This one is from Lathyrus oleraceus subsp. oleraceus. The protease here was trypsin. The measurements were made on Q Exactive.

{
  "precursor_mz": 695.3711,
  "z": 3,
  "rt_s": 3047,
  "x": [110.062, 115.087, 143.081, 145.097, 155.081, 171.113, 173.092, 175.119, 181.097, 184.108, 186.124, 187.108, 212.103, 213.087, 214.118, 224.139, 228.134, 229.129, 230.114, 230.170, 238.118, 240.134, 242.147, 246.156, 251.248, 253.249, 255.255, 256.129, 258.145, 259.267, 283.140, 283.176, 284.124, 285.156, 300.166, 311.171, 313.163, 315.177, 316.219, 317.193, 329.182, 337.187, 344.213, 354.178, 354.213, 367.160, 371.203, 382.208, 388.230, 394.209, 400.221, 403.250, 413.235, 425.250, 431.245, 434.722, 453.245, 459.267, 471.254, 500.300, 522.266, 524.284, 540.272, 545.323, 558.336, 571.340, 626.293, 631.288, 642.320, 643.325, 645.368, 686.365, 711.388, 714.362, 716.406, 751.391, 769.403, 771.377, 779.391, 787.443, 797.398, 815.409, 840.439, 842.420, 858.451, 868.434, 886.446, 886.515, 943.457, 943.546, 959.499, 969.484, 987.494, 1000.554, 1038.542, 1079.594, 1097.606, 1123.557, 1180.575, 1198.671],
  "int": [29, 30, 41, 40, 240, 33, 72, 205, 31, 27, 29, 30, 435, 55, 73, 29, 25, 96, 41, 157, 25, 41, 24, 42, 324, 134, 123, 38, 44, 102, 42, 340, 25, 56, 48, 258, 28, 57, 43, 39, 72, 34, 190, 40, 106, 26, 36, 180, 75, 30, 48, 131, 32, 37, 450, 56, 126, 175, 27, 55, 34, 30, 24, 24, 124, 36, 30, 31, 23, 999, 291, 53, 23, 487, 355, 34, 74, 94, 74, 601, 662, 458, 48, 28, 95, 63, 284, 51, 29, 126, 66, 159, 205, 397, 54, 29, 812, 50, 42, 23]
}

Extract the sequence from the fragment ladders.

Precursor m/z = 695.3711, charge = 3+, neutral mass = 2083.091 Da.

Take water plus a proton (19.018) as the start and read the y series from the C-terminus:
y1 175.119: +156.101 = R
y2 246.156: +71.037 = A
y3 317.193: +71.037 = A
y4 388.230: +71.037 = A
y5 459.267: +71.037 = A
y6 558.336: +99.069 = V
y7 645.368: +87.032 = S
y8 716.406: +71.038 = A
y9 787.443: +71.037 = A
y10 886.515: +99.072 = V
y 1000.554: +114.039 = possibly N, or G + G
y 1097.606: +97.052 = P
MH+ minus the last y ion: 986.49 = an open gap

b series (read from the N-terminus; start 1.007, a proton):
b1 344.213: +343.206 = N with the terminal +229.16
b2 431.245: +87.032 = S
b4 643.325: +212.080 = perhaps D + P (order unknown)
b5 714.362: +71.037 = A
b6 815.409: +101.047 = T
b7 886.446: +71.037 = A
b8 987.494: +101.048 = T

So far the sequence reads [TMT6plex]-NS<212.080>ATATP<114.039>VAASVAAAAR, with masses in place of the unread parts.

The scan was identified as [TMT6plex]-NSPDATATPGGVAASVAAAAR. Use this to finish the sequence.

212.080: PD, 212.080 by calculation
114.039: GG, 114.043 by calculation
Whole peptide: calculated 2083.086 Da, measured 2083.091.

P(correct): 99%
Marked peaks: 175.119 y1; 246.156 y2; 317.193 y3; 388.230 y4; 459.267 y5; 558.336 y6; 645.368 y7; 716.406 y8; 787.443 y9; 886.515 y10; 1000.554 y12; 1097.606 y13; 344.213 b1; 431.245 b2; 643.325 b4; 714.362 b5; 815.409 b6; 886.446 b7; 987.494 b8; 229.129 y2-17; 300.166 y3-17; 371.203 y4-17; 1079.594 y13-18; 413.235 b2-18; 626.293 b4-17; 797.398 b6-18; 868.434 b7-18; 969.484 b8-18; 1123.557 b10-18; 1180.575 b11-18; 316.219 a1; 403.250 a2; 500.300 a3; 686.365 a5; 858.451 a7; 959.499 a8; 115.087 AA-28 internal; 143.081 AA internal; 145.097 AT-28 internal; 155.081 PG internal; 171.113 VA internal; 173.092 AT internal; 187.108 SV internal; 212.103 PGG internal; 213.087 PD internal; 214.118 GGV internal; 228.134 GVA internal; 230.114 AAS internal; 238.118 TPG-18 internal; 240.134 ASV-18 internal; 256.129 TPG internal; 258.145 ASV internal; 284.124 PDA internal; 285.156 GGVA internal; 311.171 PGGV internal; 329.182 VAAS internal; 382.208 PGGVA internal; 453.245 PGGVAA internal; 230.170 intact tag